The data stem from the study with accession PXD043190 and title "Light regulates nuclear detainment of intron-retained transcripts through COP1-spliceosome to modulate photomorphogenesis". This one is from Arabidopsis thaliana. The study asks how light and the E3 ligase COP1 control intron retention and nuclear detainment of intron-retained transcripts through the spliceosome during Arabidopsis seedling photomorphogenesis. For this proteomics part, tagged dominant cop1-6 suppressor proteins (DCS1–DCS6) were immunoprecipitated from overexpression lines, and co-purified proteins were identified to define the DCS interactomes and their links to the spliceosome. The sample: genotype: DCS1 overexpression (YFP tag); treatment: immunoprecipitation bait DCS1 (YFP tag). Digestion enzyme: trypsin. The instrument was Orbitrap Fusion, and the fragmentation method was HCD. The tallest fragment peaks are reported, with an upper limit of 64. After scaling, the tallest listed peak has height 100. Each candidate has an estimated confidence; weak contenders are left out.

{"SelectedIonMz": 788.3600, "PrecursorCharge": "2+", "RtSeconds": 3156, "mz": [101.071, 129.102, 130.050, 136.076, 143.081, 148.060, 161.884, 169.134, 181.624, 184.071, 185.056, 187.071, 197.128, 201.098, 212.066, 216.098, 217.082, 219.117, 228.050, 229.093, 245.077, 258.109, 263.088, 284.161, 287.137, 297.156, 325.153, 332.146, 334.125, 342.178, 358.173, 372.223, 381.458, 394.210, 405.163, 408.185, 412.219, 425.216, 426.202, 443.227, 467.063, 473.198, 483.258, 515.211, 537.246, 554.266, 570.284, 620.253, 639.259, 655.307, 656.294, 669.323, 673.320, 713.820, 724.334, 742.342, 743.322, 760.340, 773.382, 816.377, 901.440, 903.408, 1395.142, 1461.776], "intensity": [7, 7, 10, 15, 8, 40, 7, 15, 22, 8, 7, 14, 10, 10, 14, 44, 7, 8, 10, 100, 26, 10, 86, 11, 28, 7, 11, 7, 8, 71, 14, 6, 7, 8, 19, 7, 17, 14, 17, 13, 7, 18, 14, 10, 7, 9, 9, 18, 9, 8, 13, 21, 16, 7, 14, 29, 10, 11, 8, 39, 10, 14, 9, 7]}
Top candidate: NNITETSPVSQAADE - confident
Modified residues: none
Calculated monoisotopic mass: 1574.7060 Da
Matched intensity: 75%
Backbone bonds with an ion: 10 of 14
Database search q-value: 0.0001
Fragment annotation: 148.060 y1 | 263.088 y2 | 334.125 y3 | 405.163 y4 | 620.253 y6 | 816.377 y8 | 903.408 y9 | 229.093 b2 | 342.178 b3 | 443.227 b4 | 673.320 b6 | 760.340 b7 | 130.050 y1-H2O | 245.077 y2-H2O | 515.211 y5-H2O | 212.066 b2-NH3 | 325.153 b3-NH3 | 425.216 b4-H2O | 426.202 b4-NH3 | 655.307 b6-H2O | 656.294 b6-NH3 | 742.342 b7-H2O | 743.322 b7-NH3 | 201.098 a2 | 143.081 int AA | 169.134 int PV-CO | 187.071 int AD | 197.128 int PV | 216.098 int SQ | 258.109 int AAD | 284.161 int SPV | 287.137 int SQA | 332.146 int TET | 358.173 int SQAA | 412.219 int PVSQ | 483.258 int PVSQA | 101.071 imm Q